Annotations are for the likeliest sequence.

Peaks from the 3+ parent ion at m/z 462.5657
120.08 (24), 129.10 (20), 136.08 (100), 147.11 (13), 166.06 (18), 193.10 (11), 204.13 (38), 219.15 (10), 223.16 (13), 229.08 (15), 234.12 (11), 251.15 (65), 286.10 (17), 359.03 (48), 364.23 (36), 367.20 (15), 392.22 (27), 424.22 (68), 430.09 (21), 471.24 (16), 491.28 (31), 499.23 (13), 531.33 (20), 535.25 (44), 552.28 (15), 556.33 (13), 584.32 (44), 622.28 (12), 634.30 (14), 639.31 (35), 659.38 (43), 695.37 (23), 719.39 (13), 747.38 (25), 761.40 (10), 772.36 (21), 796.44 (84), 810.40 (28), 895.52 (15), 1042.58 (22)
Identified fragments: y1 +K 147.11, y2 +G 204.13, y3 +Y 367.20, y4 +G 424.22, y5 +Q 552.28, y6 +S 639.31, b2 +IH 251.15, b3 +I 364.23, b5 +YG 584.32, b6 +Y 747.38, y1-H2O 129.10, y5-NH3 535.25, y6-NH3 622.28, a2 223.16, a5 556.33, a6 719.39, internal HIYG 471.24, imm. Y 136.08
Match: IHIYGYSQGYGK
Certainty: 99%
Alternative assignments: none close
Modifications: none
Elemental formula: C65H92N16O18
Calculated mass: 1384.6776 Da
Precursor error: -1.6 ppm
Share of listed intensity explained: 53%
Bonds covered: 9 of 11
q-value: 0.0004

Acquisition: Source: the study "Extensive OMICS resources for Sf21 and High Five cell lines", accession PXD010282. Species in the dataset: Spodoptera frugiperda and Trichoplusia ni. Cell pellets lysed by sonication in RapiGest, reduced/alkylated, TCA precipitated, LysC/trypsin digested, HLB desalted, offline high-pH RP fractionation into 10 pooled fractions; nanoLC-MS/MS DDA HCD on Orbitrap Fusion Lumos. Experimental condition: strain: High Five; material: cells; extract: tryptic peptides, high pH reversed-phase prefractionated; method: MaxQuant Andromeda peak list, HCD FTMS. enzyme=trypsin. Where isotope peaks gave a fragment's charge, it was converted to its singly charged m/z.